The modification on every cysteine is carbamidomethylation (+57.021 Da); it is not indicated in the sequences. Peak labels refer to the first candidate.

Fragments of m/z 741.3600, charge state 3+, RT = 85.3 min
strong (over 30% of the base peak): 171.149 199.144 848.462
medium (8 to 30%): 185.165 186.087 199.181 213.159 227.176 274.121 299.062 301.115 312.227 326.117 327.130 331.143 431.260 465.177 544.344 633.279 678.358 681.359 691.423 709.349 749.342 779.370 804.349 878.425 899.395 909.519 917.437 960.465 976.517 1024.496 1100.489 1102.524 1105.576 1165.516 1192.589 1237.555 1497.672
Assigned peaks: 326.12 [y2], 633.28 [y5], 1100.49 [y10], 1237.56 [y11], 1497.67 [y13], 749.34 [y13 2+], 899.40 [y16 2+], 199.14 [b2], 312.23 [b3], 1105.58 [b10-NH3], 171.15 [a2], 185.17 [int VI-CO], 186.09 [int GQ], 199.18 [int IL-CO], 213.16 [int VI], 227.18 [int IL], 274.12 [int LC], 301.12 [int GQD], 331.14 [int GLC]
Putative peptide: VVILGQDPYHGPNQAHGLCF
Chance of being right: 90%
Also possible: nothing close
Monoisotopic mass: 2221.0739 Da; Precursor mass error: -7.1 ppm; Explained intensity: 62%; Bond coverage: 8 of 19; Source protein: Uracil-DNA glycosylase (UNG, P13051); Protein positions: 148-167; Protein's organism: Homo sapiens; Precursor neutral mass: 2221.058 Da; Order not shown by the fragments: G5-D7, P8-Y9, G11-A15, H16-L18, C19-F20

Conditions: The sample material stems from Homo sapiens. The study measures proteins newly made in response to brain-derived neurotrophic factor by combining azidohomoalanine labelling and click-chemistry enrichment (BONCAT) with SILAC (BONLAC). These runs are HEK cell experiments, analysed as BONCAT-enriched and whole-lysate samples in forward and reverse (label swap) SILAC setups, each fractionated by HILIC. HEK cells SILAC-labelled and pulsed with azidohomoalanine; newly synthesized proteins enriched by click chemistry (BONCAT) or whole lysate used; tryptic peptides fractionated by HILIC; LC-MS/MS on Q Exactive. Experimental condition: material: cultured cells; fraction: HILIC fraction 9. The technique used to fragment the peptides was HCD.